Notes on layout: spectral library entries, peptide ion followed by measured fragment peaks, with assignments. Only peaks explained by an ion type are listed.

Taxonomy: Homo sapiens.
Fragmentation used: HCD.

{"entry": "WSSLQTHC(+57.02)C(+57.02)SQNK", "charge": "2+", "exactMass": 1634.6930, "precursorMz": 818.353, "ions": [[129.102, 40, "y1-H2O"], [130.086, 10, "y1-NH3"], [147.112, 15, "y1"], [159.091, 47, "W immonium"], [261.156, 17, "y2"], [274.117, 16, "b2"], [343.142, 40, "b3-H2O"], [361.150, 12, "b3"], [416.211, 11, "int SSLQ"], [456.222, 14, "b4-H2O"], [476.249, 15, "y4"], [573.231, 12, "y9-NH3 2+"], [636.271, 12, "y5"], [638.278, 14, "y10 2+"], [681.798, 24, "y11 2+"], [725.317, 14, "y12 2+"], [725.813, 15, "y12 2+ iso1"], [796.309, 25, "y6"], [809.830, 100, "precursor-NH3 2+"], [933.358, 24, "y7"], [1034.413, 43, "y8"], [1145.440, 15, "y9-NH3"], [1162.467, 15, "y9"]]}
Reliability: 99%

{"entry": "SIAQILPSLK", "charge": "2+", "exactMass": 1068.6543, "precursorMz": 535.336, "ions": [[129.103, 6, "y1-H2O"], [130.087, 2, "y1-NH3"], [147.113, 4, "y1"], [167.082, 2, "int PS-H2O"], [173.129, 100, "a2"], [185.092, 3, "int PS"], [199.181, 1, "int IL-CO"], [200.104, 26, "int AQ"], [201.124, 33, "b2"], [214.156, 1, "int QI-CO"], [227.176, 1, "int IL"], [242.151, 2, "int QI"], [242.187, 2, "y2-H2O"], [254.151, 1, "b3-H2O"], [260.198, 5, "y2"], [272.161, 6, "b3"], [280.167, 7, "int LPS-H2O"], [298.177, 7, "int LPS"], [313.188, 14, "int IAQ"], [329.220, 2, "y3-H2O"], [347.230, 5, "y3"], [355.236, 1, "int QIL"], [382.210, 3, "b4-H2O"], [390.754, 6, "y7-H2O 2+"], [400.221, 5, "b4"], [411.262, 2, "int ILPS"], [426.272, 10, "y4-H2O"], [444.283, 77, "y4"], [495.294, 1, "b5-H2O"], [513.305, 2, "b5"], [539.359, 4, "y5-H2O"], [557.368, 27, "y5"], [670.452, 34, "y6"], [723.440, 1, "b7"], [780.502, 2, "y7-H2O"], [781.482, 12, "y7-NH3"], [798.511, 10, "y7"], [852.523, 3, "y8-NH3"], [869.547, 44, "y8"]]}
Reliability: 99%

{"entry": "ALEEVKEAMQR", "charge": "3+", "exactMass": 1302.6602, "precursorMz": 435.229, "ions": [[112.087, 1, "R-NH3 immonium"], [157.134, 100, "a2"], [175.090, 2, "int AM-CO"], [175.119, 17, "y1"], [185.129, 28, "b2"], [203.085, 2, "int AM"], [215.139, 12, "int LE-CO"], [228.171, 4, "int VK"], [231.098, 11, "int EE-CO"], [241.083, 5, "int EE-H2O"], [243.135, 11, "int LE"], [259.094, 23, "int EE"], [286.149, 4, "y2-NH3"], [303.178, 9, "y2"], [340.149, 3, "int EEV-H2O"], [357.215, 3, "int EVK"], [358.160, 4, "int EEV"], [372.175, 3, "int LEE"], [373.186, 4, "y6-NH3 2+"], [381.701, 23, "y6 2+"], [417.197, 3, "y3-NH3"], [431.235, 25, "y7 2+"], [486.752, 20, "y8-H2O 2+"], [495.757, 10, "y8 2+"], [505.256, 47, "y4"], [551.273, 58, "y9-H2O 2+"], [560.279, 67, "y9 2+"], [616.823, 20, "y10 2+"], [634.299, 78, "y5"], [762.395, 65, "y6"]]}
Reliability: 99%

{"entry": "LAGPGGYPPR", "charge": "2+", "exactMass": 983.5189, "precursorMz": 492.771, "ions": [[101.072, 6, "int AG-CO"], [112.088, 4, "R-NH3 immonium"], [127.087, 32, "int GP-CO"], [129.067, 2, "int AG"], [136.077, 43, "Y immonium"], [155.083, 30, "int GP"], [157.134, 41, "a2"], [158.094, 6, "y1-NH3"], [175.120, 37, "y1"], [185.129, 36, "b2"], [212.105, 12, "int GPG"], [242.151, 14, "b3"], [255.148, 5, "y2-NH3"], [269.127, 7, "int GPGG"], [272.174, 7, "y2"], [283.141, 3, "int AGPG"], [351.214, 4, "y3-H2O"], [352.200, 14, "y3-NH3"], [369.227, 74, "y3"], [372.197, 100, "y7 2+"], [375.171, 6, "int PGGY"], [400.709, 27, "y8 2+"], [436.227, 3, "y9 2+"], [483.766, 4, "precursor-H2O 2+"], [484.258, 7, "precursor-NH3 2+"], [532.290, 26, "y4"], [589.313, 36, "y5"], [646.333, 99, "y6"], [743.389, 30, "y7"], [800.409, 62, "y8"], [871.448, 27, "y9"]]}
Reliability: 99%

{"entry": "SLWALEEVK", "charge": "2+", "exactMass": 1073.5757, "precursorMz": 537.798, "ions": [[129.103, 5, "y1-H2O"], [130.087, 4, "y1-NH3"], [147.113, 8, "y1"], [157.134, 1, "int AL-CO"], [159.092, 65, "W immonium"], [173.129, 100, "a2"], [185.129, 4, "int AL"], [201.124, 20, "b2"], [228.172, 1, "y2-H2O"], [230.129, 5, "int WA-CO"], [243.135, 3, "int LE"], [246.182, 16, "y2"], [258.124, 10, "int WA"], [259.094, 5, "int EE"], [300.172, 1, "y5-H2O 2+"], [314.172, 2, "int ALE"], [357.215, 6, "y3-H2O"], [358.162, 3, "int EEV"], [371.209, 3, "int LWA"], [372.178, 8, "int LEE"], [375.224, 9, "y3"], [387.203, 6, "b3"], [429.226, 23, "y7-NH3 2+"], [437.739, 6, "y7 2+"], [443.213, 9, "int ALEE"], [458.244, 3, "b4"], [471.247, 3, "int LEEV"], [486.255, 4, "y4-H2O"], [500.254, 3, "int WALE"], [504.268, 14, "y4"], [617.353, 34, "y5"], [688.390, 57, "y6"], [700.375, 2, "b6"], [874.470, 75, "y7"]]}
Reliability: 99%